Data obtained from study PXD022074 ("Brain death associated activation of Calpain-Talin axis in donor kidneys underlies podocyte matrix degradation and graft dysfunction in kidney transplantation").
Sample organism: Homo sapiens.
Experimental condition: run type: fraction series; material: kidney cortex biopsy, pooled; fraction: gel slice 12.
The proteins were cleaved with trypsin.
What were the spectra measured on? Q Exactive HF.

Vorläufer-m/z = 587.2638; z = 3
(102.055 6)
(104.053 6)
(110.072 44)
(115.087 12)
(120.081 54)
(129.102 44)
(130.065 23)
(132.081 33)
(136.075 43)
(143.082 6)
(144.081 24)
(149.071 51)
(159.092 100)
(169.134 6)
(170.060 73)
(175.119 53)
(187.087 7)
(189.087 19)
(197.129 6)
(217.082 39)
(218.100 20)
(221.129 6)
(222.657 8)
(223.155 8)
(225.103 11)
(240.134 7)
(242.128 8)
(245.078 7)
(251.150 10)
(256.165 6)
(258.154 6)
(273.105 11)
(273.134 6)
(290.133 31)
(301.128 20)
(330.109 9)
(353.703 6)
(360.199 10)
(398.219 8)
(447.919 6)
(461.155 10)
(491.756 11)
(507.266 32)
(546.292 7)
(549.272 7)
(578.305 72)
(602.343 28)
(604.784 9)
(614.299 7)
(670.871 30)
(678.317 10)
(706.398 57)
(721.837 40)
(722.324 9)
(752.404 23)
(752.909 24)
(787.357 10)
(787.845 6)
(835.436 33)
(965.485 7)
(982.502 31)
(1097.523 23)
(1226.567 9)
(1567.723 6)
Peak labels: y1+ (175.12); y3+ (360.20); y4+ (507.27); y5+ (578.31); y6+ (706.40); y6++ (353.70); y7+ (835.44); y8+ (982.50); y8++ (491.76); y9+ (1097.52); y9++ (549.27); y10+ (1226.57); y11++ (678.32); y12++ (721.84); y13++ (787.36); y8-NH3+ (965.49); y10-H2O++ (604.78); a2+ (290.13); int(SE-CO) (189.09); int(SE) (217.08); int(ED) (245.08); Imm-E (102.06); Imm-M (104.05); Imm-F (120.08); Imm-W (159.09)
Suggested sequence: WMSEEDFEKAFNAR - very high
Calculated mass: 1758.7672 Da; Precursor error: +1.4 ppm; Explained intensity: 50%; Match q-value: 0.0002; Source protein: Phosphoenolpyruvate carboxykinase, cytosolic [GTP] (PCK1, P35558)